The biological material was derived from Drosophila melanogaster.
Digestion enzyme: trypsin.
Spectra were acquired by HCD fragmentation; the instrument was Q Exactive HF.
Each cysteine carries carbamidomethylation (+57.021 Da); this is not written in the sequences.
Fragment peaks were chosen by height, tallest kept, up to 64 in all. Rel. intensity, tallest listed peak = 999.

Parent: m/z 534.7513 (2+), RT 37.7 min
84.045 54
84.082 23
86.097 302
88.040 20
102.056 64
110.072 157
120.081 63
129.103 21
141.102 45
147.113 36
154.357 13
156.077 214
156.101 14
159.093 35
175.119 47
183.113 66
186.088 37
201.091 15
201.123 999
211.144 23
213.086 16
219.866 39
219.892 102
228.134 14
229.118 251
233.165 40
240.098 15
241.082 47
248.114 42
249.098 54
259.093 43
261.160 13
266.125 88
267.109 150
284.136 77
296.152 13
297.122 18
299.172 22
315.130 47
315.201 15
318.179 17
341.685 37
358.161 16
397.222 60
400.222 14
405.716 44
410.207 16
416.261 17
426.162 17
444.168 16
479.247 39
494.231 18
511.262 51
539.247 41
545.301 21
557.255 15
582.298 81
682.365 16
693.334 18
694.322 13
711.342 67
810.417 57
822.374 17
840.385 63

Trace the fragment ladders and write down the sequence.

The precursor ion at m/z 534.7513 carries charge 2+, so its neutral mass is 1067.488 Da.

The y series goes from the C-terminus, and its starting value is water plus a proton (19.018):
y1 156.077: +137.059 = H
y2 284.136: +128.059 = Q
y3 397.222: +113.086 = L/I
y4 511.262: +114.040 = N
y5 582.298: +71.036 = A
y6 711.342: +129.044 = E
y7 840.385: +129.043 = E
Gap from the last y ion to MH+: 228.11 = a gap (could be D + L/I, or E + V, or M + P, in either order)

b-ion series, N-terminus onward, starting at 1.007 (a proton):
b2 229.118: +228.111 = a gap (could be D + L/I, or E + V, or M + P, in either order)
b3 358.161: +129.043 = E

Sequence with mass gaps: [228.111 Da]EEANLQH. Leu and Ile weigh the same, so both are written L.

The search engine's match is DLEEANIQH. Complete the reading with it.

228.111: DL, 228.111 by calculation
The whole peptide comes to 1067.488 Da, against 1067.488 measured.

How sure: 99%
Peak assignments: Imm-E-H2O 84.045; Imm-L/I 86.097; a1 88.040; Imm-E 102.056; Imm-H 110.072; y1 156.077; internal-AN 186.088; a2 201.123; internal-NI 228.134; b2 229.118; internal-EE-H2O 241.082; internal-EE 259.093; y2-H2O 266.125; y2-NH3 267.109; y2 284.136; internal-EAN-H2O 297.122; internal-ANI 299.172; internal-EAN 315.130; b3 358.161; y3 397.222; y4-NH3 494.231; y4 511.262; y5 582.298; y6-H2O 693.334; y6-NH3 694.322; y6 711.342; y7-H2O 822.374; y7 840.385